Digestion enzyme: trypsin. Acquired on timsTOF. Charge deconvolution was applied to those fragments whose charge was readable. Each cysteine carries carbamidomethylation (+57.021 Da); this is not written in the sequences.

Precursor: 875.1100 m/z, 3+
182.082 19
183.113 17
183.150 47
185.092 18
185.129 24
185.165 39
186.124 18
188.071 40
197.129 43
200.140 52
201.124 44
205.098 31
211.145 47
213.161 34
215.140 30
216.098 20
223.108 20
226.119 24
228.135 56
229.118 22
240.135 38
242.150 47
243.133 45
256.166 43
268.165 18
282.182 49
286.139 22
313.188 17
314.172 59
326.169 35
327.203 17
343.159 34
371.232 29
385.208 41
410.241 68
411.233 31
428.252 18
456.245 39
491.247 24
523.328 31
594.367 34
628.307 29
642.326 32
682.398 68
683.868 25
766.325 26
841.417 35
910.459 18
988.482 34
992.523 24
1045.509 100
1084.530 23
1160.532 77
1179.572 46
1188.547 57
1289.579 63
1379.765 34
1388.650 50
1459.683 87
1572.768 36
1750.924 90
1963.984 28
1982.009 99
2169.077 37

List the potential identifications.
1. AALEAWPALQIAVEN[Deamidated]GFGGVHSQEK (confidence 99%)

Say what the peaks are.
y4 491.247 | y5 628.307 | y8 841.417 | y9 988.482 | y10 1045.509 | y11 1160.532 | y12 1289.579 | y13 1388.650 | y14 1459.683 | y15 1572.768 | y19 1982.009 | b3 256.166 | b4 385.208 | b5 456.245 | b6 642.326 | y19-H2O 1963.984 | a5 428.252 | internal PAL 282.182 | internal ALQ 313.188 | internal ALE 314.172 | internal PALQ 410.241 | internal PALQI 523.328 | internal PALQIA 594.367

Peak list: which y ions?
y4, y5, y8, y9, y10, y11, y12, y13, y14, y15 and y19.

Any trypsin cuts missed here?
Count: 0.

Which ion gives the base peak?
m/z 1045.509 = y10; the last 10 residues (GFGGVHSQEK), charge 1+.